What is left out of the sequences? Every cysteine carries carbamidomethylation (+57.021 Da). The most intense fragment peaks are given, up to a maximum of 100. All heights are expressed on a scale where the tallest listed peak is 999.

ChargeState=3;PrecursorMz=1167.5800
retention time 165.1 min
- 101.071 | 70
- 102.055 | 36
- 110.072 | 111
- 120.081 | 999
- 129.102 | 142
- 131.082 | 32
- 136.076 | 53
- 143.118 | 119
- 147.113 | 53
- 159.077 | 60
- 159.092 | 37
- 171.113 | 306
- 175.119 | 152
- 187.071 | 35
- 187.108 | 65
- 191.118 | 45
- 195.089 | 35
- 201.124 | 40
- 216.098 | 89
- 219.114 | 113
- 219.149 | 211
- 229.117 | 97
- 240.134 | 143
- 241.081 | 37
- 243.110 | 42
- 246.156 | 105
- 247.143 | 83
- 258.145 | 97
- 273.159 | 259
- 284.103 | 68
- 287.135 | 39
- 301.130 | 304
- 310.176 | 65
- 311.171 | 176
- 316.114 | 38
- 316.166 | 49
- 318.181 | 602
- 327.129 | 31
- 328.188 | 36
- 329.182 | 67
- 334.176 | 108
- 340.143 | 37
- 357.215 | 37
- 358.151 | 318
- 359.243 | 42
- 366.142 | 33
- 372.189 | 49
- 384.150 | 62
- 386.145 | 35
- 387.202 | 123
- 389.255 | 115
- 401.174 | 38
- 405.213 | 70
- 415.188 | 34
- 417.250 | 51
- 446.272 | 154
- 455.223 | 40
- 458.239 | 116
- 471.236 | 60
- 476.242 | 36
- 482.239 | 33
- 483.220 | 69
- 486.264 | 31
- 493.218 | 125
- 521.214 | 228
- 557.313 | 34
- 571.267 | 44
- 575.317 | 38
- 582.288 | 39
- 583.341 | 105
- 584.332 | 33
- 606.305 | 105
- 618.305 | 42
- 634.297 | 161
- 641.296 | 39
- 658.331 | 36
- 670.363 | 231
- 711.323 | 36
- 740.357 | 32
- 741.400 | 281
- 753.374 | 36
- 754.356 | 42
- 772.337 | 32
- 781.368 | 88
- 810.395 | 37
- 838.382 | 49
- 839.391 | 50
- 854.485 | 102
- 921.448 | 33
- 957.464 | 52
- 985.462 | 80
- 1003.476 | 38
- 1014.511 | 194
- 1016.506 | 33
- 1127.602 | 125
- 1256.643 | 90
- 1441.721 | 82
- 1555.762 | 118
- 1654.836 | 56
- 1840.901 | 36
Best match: VAFVSAQNTGVVEVEEGEVNGQELCIASHSIAR at M+1
Match probability: 0.90
Runners-up: nothing close
Calculated monoisotopic mass: 3498.7049 Da
Intensity explained: 61%
Source protein: Peroxynitrite isomerase THAP4 (THAP4, Q8WY91)
Protein positions: 495-527
Species: Homo sapiens
Measured neutral mass: 3499.718 Da (M+1 peak)
Order not shown by the fragments: V1-A2, S5-A6, Q7-E15, G17-E18, G21-Q22, S28-H29
Peaks accounted for: Imm-Q = 101.071; Imm-E = 102.055; Imm-H = 110.072; Imm-F = 120.081; internal-SA-CO = 131.082; a2 = 143.118; internal-SA = 159.077; b2 = 171.113; y1 = 175.119; internal-EG = 187.071; internal-VS = 187.108; internal-AF-CO = 191.118; internal-SI = 201.124; internal-NT = 216.098; internal-AF = 219.114; internal-FV-CO = 219.149; internal-VE = 229.117; internal-VSA-H2O = 240.134; internal-QN = 243.110; y2 = 246.156; internal-FV = 247.143; internal-VSA = 258.145; internal-SAQ = 287.135; internal-VVE-H2O = 310.176; internal-EEG = 316.114; internal-FVS-H2O = 316.166; b3 = 318.181; internal-VVE = 328.188; internal-FVS = 334.176; internal-TGVV = 357.215; y3 = 359.243; internal-NTGV = 372.189; a4 = 389.255; internal-AFVS = 405.213; b4 = 417.250; y4 = 446.272; b6-H2O = 557.313; b6 = 575.317; y6 = 670.363; y7 = 741.400; y8 = 854.485; y18++ = 985.462; y9 = 1014.511; y10 = 1127.602; y11 = 1256.643; y13 = 1441.721; y14 = 1555.762; y15 = 1654.836; y17 = 1840.901

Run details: Derived from Homo sapiens. Protein digestion was performed with trypsin. Fragment ions were generated by HCD.